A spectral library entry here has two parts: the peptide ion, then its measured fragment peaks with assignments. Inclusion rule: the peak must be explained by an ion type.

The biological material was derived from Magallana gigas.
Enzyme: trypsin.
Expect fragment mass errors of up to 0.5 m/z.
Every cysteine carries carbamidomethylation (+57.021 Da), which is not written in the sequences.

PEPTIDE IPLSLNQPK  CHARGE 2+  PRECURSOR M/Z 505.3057
m/z=897.52, I=3 = y8 iso1
m/z=896.53, I=5 = y8
m/z=800.50, I=5 = y7 iso1
m/z=799.51, I=14 = y7
m/z=687.41, I=4 = y6 iso1
m/z=686.42, I=16 = y6
m/z=599.37, I=3 = y5
m/z=496.43, I=41 = parent-H2O++
m/z=486.39, I=6 = y4
m/z=448.99, I=100 = y8++
m/z=211.14, I=5 = b2
m/z=183.18, I=3 = a2
Estimated confidence: highly likely

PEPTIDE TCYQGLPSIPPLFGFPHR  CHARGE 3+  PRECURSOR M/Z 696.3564
m/z=1068.57, I=8 = y9 iso1
m/z=1067.52, I=12 = y9
m/z=1021.41, I=7 = b9 iso1
m/z=1020.47, I=15 = b9
m/z=1003.53, I=7 = b9-H2O iso1
m/z=1002.41, I=10 = b9-H2O
m/z=971.66, I=4 = y8 iso1
m/z=970.54, I=7 = y8
m/z=913.71, I=27 = y16++
m/z=889.35, I=7 = b8-H2O
m/z=832.26, I=9 = y15++
m/z=724.36, I=7 = b6 iso1
m/z=723.37, I=14 = b6
m/z=705.29, I=6 = b6-H2O
m/z=683.07, I=73 = y12++
m/z=613.46, I=5 = y5
m/z=534.45, I=100 = y9++
m/z=262.06, I=4 = b2
Estimated confidence: almost certain

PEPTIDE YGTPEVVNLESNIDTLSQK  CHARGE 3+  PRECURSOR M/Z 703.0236
m/z=1102.51, I=5 = b10
m/z=1006.53, I=6 = y9 iso1
m/z=1005.49, I=9 = y9
m/z=973.48, I=7 = b9
m/z=893.53, I=8 = y16++
m/z=884.61, I=10 = y16-H2O++
m/z=873.53, I=6 = b16++
m/z=864.58, I=23 = b16-H2O++
m/z=860.35, I=7 = b8
m/z=816.98, I=13 = b15++
m/z=808.02, I=9 = b15-H2O++
m/z=804.32, I=8 = y7
m/z=766.26, I=6 = b14++
m/z=746.21, I=17 = b7
m/z=730.70, I=6 = y13++
m/z=728.33, I=12 = b7-H2O
m/z=692.20, I=20 = y6 iso1
m/z=691.30, I=100 = y6
m/z=681.61, I=27 = y12++
m/z=647.27, I=8 = b6
m/z=643.50, I=6 = b12-H2O++
m/z=624.36, I=7 = y11++
m/z=576.31, I=7 = y5
m/z=503.40, I=8 = y9++
m/z=475.13, I=6 = y4
m/z=362.25, I=12 = y3
Estimated confidence: almost certain